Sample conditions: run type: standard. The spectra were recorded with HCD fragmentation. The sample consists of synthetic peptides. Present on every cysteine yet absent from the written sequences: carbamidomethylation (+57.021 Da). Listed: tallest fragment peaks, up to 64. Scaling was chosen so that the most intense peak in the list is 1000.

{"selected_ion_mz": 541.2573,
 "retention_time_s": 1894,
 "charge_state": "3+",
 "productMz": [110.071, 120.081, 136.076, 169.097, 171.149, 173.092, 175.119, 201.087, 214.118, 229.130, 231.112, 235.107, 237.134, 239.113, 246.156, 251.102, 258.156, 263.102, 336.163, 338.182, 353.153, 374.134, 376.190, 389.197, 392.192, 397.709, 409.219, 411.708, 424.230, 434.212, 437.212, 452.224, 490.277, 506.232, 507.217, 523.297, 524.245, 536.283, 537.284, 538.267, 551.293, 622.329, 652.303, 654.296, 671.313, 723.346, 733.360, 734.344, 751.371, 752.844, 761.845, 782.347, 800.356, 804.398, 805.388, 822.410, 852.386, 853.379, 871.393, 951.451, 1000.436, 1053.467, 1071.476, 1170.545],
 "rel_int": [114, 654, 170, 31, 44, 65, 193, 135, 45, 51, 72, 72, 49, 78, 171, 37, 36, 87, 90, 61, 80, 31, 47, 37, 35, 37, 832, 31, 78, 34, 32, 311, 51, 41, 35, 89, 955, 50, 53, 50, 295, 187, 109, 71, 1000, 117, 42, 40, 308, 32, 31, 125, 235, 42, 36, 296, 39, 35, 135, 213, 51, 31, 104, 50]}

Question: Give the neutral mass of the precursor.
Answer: It is 1620.750 Da, since (m/z − 1.00728) × 3 gives that value.

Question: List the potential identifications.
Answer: VNTHVAEAEFDYAR, probability 99%

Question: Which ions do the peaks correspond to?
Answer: H immonium (110.071), F immonium (120.081), Y immonium (136.076), internal AE-CO (173.092), y1 (175.119), internal AE (201.087), b2 (214.118), y2-NH3 (229.130), internal YA (235.107), internal HV (237.134), internal TH (239.113), y2 (246.156), internal FD (263.102), y5²⁺ (336.163), internal THV (338.182), internal NTH (353.153), b7²⁺ (376.190), y3-NH3 (392.192), y3 (409.219), b8²⁺ (411.708), a4 (424.230), b4-H2O (434.212), internal HVAE (437.212), b4 (452.224), y4-H2O (506.232), y4-NH3 (507.217), a5 (523.297), y4 (524.245), b5 (551.293), b6 (622.329), y5 (671.313), b7-H2O (733.360), b7-NH3 (734.344), b7 (751.371), y13-H2O²⁺ (752.844), y13²⁺ (761.845), y6-H2O (782.347), y6 (800.356), b8-H2O (804.398), b8-NH3 (805.388), b8 (822.410), y7-H2O (853.379), y7 (871.393), b9 (951.451), y8 (1000.436), y9-H2O (1053.467), y9 (1071.476), y10 (1170.545)

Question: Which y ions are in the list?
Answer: y1, y2, y3, y4, y5, y6, y7, y8, y9, y10 and y13.

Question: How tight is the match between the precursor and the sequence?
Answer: -1.9 ppm, based on a calculated m/z of 541.2584.

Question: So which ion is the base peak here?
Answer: m/z: 671.313 | Ion: y5 | Description: the last 5 residues (FDYAR), charge 1+